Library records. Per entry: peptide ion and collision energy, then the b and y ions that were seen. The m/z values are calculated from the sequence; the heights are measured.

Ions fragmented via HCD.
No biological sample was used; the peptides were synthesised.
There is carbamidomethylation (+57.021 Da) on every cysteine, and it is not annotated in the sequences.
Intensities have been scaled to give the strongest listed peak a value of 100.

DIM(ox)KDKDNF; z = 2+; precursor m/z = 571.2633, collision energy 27
166.086 15 y1
229.118 47 b2
280.129 19 y2
376.154 19 b3
395.156 6 y3
431.702 9 b7++
457.208 100 y7++
488.724 40 b8++
504.249 5 b4
513.750 39 y8++
523.251 12 y4
619.276 12 b5
638.278 33 y5
747.371 8 b6
766.373 56 y6
862.398 25 b7
913.408 46 y7
976.440 5 b8

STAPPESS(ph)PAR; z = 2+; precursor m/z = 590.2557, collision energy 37
175.119 16 y1
189.087 8 b2
343.209 48 y3
412.171 39 y7++
460.697 100 y8++
597.239 6 y5
823.335 49 y7
920.387 23 y8

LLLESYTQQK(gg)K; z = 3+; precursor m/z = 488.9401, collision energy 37
147.113 25 y1
227.175 100 b2
340.259 6 b3
389.251 62 y2
517.309 33 y3
645.368 24 y4
746.416 71 y5
909.479 18 y6
996.511 52 y7
1125.553 25 y8

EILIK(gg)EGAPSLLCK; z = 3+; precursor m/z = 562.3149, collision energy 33
147.113 7 y1
243.134 30 b2
307.143 52 y2
356.218 16 b3
359.202 100 y6++
394.720 2 y7++
420.228 27 y3
533.312 18 y4
608.821 26 y10++
620.344 39 y5
665.363 10 y11++
717.396 95 y6
721.905 3 y12++
788.433 6 y7
845.455 25 y8
974.498 18 y9
1216.635 4 y10

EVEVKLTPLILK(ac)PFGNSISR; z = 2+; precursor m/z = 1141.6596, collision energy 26
175.119 2 y1
229.118 3 b2
358.161 26 b3
457.229 15 b4
585.324 3 b5
698.408 29 b6
799.456 47 b7
877.453 32 y8
913.549 18 y16++
963.083 17 y17++
1027.604 3 y18++
1047.558 13 y9
1122.677 7 b10
1160.642 19 y10
1273.726 7 y11
1405.866 11 b12
1483.863 100 y13
1584.911 35 y14
1697.995 18 y15
1826.090 3 y16

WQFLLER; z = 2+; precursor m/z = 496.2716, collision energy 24
175.119 6 y1
304.162 2 y2
315.145 31 b2
417.246 8 y3
530.330 14 y4
677.398 100 y5
805.457 18 y6

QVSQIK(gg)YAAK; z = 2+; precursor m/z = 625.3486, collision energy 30
147.113 18 y1
218.150 23 y2
228.134 24 b2
289.187 18 y3
315.166 11 b3
404.240 2 y6++
443.225 4 b4
452.250 40 y4
511.785 14 y8++
561.319 3 y9++
694.388 64 y5
798.447 2 b6
807.472 43 y6
935.531 14 y7
1022.563 100 y8
1103.584 2 b9
1121.631 8 y9

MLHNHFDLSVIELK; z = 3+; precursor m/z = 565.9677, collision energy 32
147.113 77 y1
245.132 18 b2
260.197 100 y2
317.150 18 b5++
382.191 18 b3
389.239 32 y3
390.684 14 b6++
448.198 100 b7++
496.234 14 b4
502.324 55 y4
504.740 23 b8++
548.256 50 b9++
597.790 23 b10++
600.835 9 y10++
601.392 27 y5
633.293 41 b5
654.332 5 b11++
657.856 23 y11++
726.386 59 y12++
782.928 23 y13++
801.508 36 y7
895.388 18 b7
916.535 41 y8
1008.472 9 b8
1063.603 23 y9
1095.504 9 b9
1194.572 9 b10
1200.662 14 y10

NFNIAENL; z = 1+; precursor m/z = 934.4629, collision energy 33
246.145 6 y2
262.119 100 b2
376.162 74 b3
446.225 2 y4
489.246 23 b4
559.309 3 y5
560.283 7 b5
689.325 5 b6

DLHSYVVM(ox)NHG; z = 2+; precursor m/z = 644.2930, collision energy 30
213.098 23 y2
229.118 4 b2
327.141 15 y3
366.177 90 b3
418.192 5 y7++
453.209 24 b4
474.177 16 y4
530.237 100 y9++
573.245 16 y5
586.779 8 y10++
606.777 5 b10++
616.273 10 b5
672.313 23 y6
715.341 15 b6
814.409 11 b7
835.377 27 y7
922.409 64 y8
961.445 6 b8
1075.488 6 b9